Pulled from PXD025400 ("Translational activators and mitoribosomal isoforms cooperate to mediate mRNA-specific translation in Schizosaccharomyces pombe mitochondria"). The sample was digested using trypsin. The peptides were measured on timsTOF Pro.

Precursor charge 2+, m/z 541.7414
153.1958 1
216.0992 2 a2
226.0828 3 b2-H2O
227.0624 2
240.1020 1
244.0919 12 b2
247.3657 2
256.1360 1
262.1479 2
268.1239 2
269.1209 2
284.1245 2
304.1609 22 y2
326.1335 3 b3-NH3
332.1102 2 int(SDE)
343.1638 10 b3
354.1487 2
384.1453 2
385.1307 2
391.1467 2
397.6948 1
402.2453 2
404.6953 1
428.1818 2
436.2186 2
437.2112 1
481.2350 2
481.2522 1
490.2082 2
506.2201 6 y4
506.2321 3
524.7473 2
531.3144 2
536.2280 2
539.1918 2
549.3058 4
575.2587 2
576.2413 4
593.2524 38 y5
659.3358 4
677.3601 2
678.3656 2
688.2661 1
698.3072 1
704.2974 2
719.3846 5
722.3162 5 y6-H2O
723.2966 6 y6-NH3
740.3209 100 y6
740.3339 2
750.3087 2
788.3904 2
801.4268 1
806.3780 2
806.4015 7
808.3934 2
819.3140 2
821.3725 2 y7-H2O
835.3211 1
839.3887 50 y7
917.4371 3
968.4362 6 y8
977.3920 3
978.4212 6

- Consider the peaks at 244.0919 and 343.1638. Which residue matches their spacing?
  The difference is 99.0719, which corresponds to valine (V), residue mass 99.0684.

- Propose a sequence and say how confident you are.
  NEVFSSDER (99%)

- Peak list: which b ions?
  b2 and b3.

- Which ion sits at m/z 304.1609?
  It is y2 at m/z 304.1609: the last 2 residues (ER), charge 1+.

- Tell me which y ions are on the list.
  y2, y4, y5, y6, y7 and y8.